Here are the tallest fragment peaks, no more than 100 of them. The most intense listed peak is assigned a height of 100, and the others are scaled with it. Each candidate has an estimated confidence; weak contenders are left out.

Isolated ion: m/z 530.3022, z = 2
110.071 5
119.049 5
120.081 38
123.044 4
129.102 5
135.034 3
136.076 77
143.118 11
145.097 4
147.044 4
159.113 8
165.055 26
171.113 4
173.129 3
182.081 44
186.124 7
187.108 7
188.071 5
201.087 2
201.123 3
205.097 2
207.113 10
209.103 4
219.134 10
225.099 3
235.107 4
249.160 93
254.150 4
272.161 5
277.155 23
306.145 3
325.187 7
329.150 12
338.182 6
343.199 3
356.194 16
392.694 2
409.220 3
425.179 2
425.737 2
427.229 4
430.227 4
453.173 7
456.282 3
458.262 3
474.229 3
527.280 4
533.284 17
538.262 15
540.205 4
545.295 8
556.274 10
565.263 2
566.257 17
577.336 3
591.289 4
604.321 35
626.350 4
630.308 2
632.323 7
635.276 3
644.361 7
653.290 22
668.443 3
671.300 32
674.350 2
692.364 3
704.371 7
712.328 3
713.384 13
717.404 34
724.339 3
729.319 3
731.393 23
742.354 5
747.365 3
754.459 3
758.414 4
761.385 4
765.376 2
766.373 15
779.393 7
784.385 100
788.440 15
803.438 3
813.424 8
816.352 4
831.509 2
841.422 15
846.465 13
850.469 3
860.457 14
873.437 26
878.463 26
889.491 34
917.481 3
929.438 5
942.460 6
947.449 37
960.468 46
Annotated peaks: 205.097 (y1 +W); 306.145 (y2 +T); 533.284 (y4 +AR); 604.321 (y5 +A); 717.404 (y6 +L); 788.440 (y7 +A); 889.491 (y8 +T); 171.113 (b2 +AV); 272.161 (b3 +T); 343.199 (b4 +A); 456.282 (b5 +L); 754.459 (b8 +AAR); 254.150 (b3-H2O); 325.187 (b4-H2O); 143.118 (a2)
Interpretation: AVTALAARTW (high)
Modifications: none
Calculated mass: 1058.5873 Da
Error: +2.4 ppm
Explained intensity: 15%
Bonds covered: 7 of 9
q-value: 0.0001
Stretches of unproven order: A1-V2, A7-R8
Another precursor seems to contribute: VSDKTLSFY, 2+, precursor 530.27. Ions: 182.081 (y1); 187.108 (b2); 329.150 (y2); 430.227 (b4); 644.361 (b6); 731.393 (b7); 758.414 (y6); 873.437 (y7); 878.463 (b8); 960.468 (y8)

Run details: Organism(s): Homo sapiens. Measurement was carried out with no protease digestion. The experiment used Orbitrap Ascend as its mass spectrometer.